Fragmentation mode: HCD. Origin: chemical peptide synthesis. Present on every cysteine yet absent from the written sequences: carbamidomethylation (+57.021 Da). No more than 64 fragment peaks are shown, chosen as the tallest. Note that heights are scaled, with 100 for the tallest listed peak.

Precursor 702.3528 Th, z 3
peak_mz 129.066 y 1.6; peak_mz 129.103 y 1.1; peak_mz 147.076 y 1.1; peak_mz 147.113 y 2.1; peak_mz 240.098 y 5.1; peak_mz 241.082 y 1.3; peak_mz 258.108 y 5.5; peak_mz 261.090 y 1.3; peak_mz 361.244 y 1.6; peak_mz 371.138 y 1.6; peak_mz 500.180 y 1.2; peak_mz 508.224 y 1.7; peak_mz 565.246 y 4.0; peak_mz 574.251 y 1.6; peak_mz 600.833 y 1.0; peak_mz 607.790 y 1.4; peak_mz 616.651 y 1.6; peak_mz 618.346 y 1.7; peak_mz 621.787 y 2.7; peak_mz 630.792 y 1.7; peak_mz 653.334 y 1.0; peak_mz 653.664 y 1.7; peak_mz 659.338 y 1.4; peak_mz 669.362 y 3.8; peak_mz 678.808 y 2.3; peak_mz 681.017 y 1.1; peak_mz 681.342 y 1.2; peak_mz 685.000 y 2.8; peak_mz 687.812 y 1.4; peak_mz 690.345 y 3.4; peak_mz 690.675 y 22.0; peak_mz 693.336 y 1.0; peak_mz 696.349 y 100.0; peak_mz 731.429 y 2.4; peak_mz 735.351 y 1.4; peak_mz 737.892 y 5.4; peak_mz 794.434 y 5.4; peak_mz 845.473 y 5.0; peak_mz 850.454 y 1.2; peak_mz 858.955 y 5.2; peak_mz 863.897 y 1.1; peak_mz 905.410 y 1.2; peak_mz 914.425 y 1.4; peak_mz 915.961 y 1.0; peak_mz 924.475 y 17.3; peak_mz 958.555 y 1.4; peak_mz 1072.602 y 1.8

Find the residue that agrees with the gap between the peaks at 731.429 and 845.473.
Measured gap 114.044 versus residue mass 114.043: a match to asparagine (N).

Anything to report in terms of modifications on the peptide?
No modifications to list.

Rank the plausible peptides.
EQMELHHQNLNLQETLK, 0.99

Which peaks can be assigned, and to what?
129.103 [y1-H2O] | 147.113 [y1] | 240.098 [b2-H2O] | 241.082 [b2-NH3] | 258.108 [b2] | 261.090 [int. ME] | 361.244 [y3] | 371.138 [b3-H2O] | 500.180 [b4-H2O] | 508.224 [b8-H2O(2+)] | 565.246 [b9-H2O(2+)] | 574.251 [b9(2+)] | 600.833 [y10(2+)] | 616.651 [y15(3+)] | 618.346 [y5] | 621.787 [b10-H2O(2+)] | 630.792 [b10(2+)] | 659.338 [y16(3+)] | 669.362 [y11(2+)] | 678.808 [b11-H2O(2+)] | 687.812 [b11(2+)] | 696.349 [p-H2O(3+)] | 731.429 [y6] | 735.351 [b12-H2O(2+)] | 737.892 [y12(2+)] | 794.434 [y13(2+)] | 845.473 [y7] | 858.955 [y14(2+)] | 863.897 [b14-H2O(2+)] | 914.425 [b15-H2O(2+)] | 915.961 [y15-NH3(2+)] | 924.475 [y15(2+)] | 958.555 [y8] | 1072.602 [y9]